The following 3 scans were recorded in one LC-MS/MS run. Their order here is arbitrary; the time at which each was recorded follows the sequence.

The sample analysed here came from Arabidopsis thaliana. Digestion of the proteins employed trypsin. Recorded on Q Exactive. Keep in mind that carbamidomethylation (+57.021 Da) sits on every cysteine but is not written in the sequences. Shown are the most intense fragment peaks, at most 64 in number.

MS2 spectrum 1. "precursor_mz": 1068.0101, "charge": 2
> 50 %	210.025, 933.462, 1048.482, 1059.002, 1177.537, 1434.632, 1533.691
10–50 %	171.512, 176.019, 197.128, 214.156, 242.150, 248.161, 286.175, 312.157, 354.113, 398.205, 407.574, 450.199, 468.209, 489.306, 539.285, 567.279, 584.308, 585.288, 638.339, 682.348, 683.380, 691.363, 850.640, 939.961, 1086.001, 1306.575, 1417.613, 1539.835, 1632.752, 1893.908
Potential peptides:
  QLSSSVVQEEN[+0.9840]GNASDQITK: 99%
Ions assigned:
248.16  y2
489.31  y4
691.36  y6
933.46  y9
1048.48  y10
1177.54  y11
1306.58  y12
1434.63  y13
1533.69  y14
1632.75  y15
242.15  b2
1417.61  y13-NH3
312.16  b3-NH3
398.21  b4-H2O
584.31  b6-H2O
585.29  b6-NH3
683.38  b7-H2O
214.16  a2
1059.00  parent-H2O^2
286.18  int. SVV
RT: 75.7 min

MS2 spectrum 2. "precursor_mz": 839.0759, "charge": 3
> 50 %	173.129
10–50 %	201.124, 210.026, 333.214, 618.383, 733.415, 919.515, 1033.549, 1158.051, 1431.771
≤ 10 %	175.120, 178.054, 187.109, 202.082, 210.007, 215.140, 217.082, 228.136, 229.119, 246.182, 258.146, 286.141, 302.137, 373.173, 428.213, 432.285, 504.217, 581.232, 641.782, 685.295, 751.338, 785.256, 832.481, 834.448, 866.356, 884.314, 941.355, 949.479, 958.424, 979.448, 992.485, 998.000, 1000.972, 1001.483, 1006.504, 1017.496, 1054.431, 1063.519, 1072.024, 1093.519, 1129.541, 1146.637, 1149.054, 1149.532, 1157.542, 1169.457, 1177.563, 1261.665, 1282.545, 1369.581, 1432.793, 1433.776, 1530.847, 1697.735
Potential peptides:
  SLGDMNDN[+0.9840]HVGIDINSVDSVVSVK: 85%
  SLGDMN[+0.9840]DNHVGIDINSVDSVVSVK: 10%
Ions assigned (top candidate):
246.18  y2
333.21  y3
432.29  y4
618.38  y6
733.42  y7
832.48  y8
919.52  y9
1033.55  y10
1146.64  y11
1261.67  y12
1431.77  y14
1530.85  y15
834.45  y16^2
949.48  y18^2
1006.50  y19^2
1072.02  y20^2
1129.54  y21^2
1158.05  y22^2
201.12  b2
258.15  b3
373.17  b4
504.22  b5
1369.58  b13
685.30  b13^2
998.00  y19-NH3^2
1063.52  y20-NH3^2
1149.05  y22-H2O^2
1149.53  y22-NH3^2
173.13  a2
187.11  int. SV
202.08  int. NS
228.14  int. IN
229.12  int. ID
286.14  int. LGD
302.14  int. SVD
RT: 131.4 min

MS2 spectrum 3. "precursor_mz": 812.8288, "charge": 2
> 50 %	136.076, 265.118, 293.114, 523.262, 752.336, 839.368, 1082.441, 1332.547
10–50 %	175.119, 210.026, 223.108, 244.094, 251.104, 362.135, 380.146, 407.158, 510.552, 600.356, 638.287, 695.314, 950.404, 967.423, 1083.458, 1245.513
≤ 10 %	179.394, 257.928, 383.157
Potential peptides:
  YESYDQSGGN[+0.9840]GYQR: 99%
Ions assigned:
175.12  y1
523.26  y4
638.29  y5
695.31  y6
752.34  y7
839.37  y8
967.42  y9
1082.44  y10
1245.51  y11
1332.55  y12
293.11  b2
380.15  b3
950.40  y9-NH3
362.14  b3-H2O
265.12  a2
223.11  int. SY-CO
244.09  int. DQ
251.10  int. SY
407.16  int. YDQ
136.08  Imm-Y
RT: 55.9 min